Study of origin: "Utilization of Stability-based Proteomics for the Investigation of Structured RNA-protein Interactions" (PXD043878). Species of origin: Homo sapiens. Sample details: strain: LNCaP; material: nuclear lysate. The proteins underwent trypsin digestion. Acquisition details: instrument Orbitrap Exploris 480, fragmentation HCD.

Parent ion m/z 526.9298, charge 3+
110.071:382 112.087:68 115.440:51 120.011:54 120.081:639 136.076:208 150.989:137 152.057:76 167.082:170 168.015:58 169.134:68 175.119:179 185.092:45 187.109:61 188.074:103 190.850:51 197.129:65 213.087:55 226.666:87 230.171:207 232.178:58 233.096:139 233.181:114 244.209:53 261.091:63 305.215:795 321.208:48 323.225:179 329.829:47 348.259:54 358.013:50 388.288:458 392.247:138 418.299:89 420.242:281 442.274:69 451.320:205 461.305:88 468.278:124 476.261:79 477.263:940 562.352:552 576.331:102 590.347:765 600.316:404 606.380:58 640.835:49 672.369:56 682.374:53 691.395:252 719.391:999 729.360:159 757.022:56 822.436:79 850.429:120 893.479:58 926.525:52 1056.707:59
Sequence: (tmtpro)-DGLEMEK(tmtpro)C(mmts)
Probability: 99%
Close rivals: nothing close
Mods: a TMTpro tag on the N-terminus, a TMTpro tag on K7 and methylthio (MMTS) blocking on C8; Theoretical neutral mass: 1577.7749 Da; Precursor error: -4.6 ppm; Matched intensity: 54%; Backbone bonds with an ion: 7 of 7; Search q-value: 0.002; Order not shown by the fragments: none
Ions assigned:
m/z 719.391: b4
m/z 477.263: b2
m/z 305.215: whole tag
m/z 590.347: b3
m/z 562.352: a3
m/z 600.316: y2
m/z 420.242: b1
m/z 691.395: a4
m/z 729.360: y3
m/z 233.096: internal EM-28
m/z 392.247: a1
m/z 850.429: b5
m/z 822.436: a5
m/z 261.091: internal EM
m/z 168.015: y1